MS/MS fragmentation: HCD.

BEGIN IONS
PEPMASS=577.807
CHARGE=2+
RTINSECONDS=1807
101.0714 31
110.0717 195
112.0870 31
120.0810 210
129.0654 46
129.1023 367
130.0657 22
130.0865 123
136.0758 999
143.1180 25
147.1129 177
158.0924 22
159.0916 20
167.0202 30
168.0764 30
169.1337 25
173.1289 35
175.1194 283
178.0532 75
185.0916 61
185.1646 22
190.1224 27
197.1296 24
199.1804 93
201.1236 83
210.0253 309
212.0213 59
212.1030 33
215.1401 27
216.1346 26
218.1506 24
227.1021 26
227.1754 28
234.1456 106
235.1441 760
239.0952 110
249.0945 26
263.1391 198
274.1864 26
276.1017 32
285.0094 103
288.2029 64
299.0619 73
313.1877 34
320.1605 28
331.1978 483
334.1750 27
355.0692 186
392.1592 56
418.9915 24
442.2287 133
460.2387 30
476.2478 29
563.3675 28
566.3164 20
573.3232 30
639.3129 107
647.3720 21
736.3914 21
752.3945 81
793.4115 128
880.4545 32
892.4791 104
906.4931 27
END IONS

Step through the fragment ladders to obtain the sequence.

The neutral mass is 1153.599 Da for the 2+ precursor at m/z 577.807.

We read the y series from the C-terminus, starting from water plus a proton (19.018):
y1 147.1129: +128.0951 = K
y2 234.1456: +87.0327 = S
y3 331.1978: +97.0522 = P
y4 460.2387: +129.0409 = E
y5 573.3232: +113.0845 = L/I
y6 736.3914: +163.0682 = Y
y7 793.4115: +57.0201 = G
y8 892.4791: +99.0676 = V
The whole peptide (MH+) lies 262.13 above the last y ion, matching a gap that could be V + Y

The steps fix {262.13}VGYLEPSK, where a mass stands for residues that they leave open. L = Leu or Ile.

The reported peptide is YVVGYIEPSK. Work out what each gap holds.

YV accounts for the 262.13 gap (calc. 262.132).
Its calculated mass is 1153.602 Da, and the precursor gives 1153.599.

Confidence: 0.99
Assignments:
ion	m/z
y1-H2O	129.1023
y1-NH3	130.0865
imm. Y	136.0758
y1	147.1129
int. PS	185.0916
y2-H2O	216.1346
int. EP	227.1021
y2	234.1456
a2	235.1441
b2	263.1391
y3-H2O	313.1877
int. VGY	320.1605
y3	331.1978
int. GYI	334.1750
y4-H2O	442.2287
y4	460.2387
y5	573.3232
y6	736.3914
y7	793.4115
y8	892.4791